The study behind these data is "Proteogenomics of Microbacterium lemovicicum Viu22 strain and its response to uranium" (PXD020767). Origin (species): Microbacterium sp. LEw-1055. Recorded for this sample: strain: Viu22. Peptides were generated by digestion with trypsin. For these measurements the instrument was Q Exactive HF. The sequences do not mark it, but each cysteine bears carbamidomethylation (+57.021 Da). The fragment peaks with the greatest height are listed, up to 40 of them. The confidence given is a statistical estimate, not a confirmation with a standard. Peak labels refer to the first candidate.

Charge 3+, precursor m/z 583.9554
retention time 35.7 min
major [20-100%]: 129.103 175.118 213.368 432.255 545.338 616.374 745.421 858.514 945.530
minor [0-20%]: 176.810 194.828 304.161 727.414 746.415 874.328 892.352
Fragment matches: 175.118 = y1 +R, 304.161 = y2 +E, 432.255 = y3 +K, 545.338 = y4 +L, 616.374 = y5 +A, 745.421 = y6 +E, 858.514 = y7 +I, 945.530 = y8 +S, 892.352 = b8, 727.414 = y6-18, 874.328 = b8-18
Proposed peptide: KTEDDSESIEALKER (secure)
Theoretical neutral mass: 1748.8428 Da; Share of listed intensity explained: 69%; Bonds covered: 8 of 14; Order not shown by the fragments: K1-E7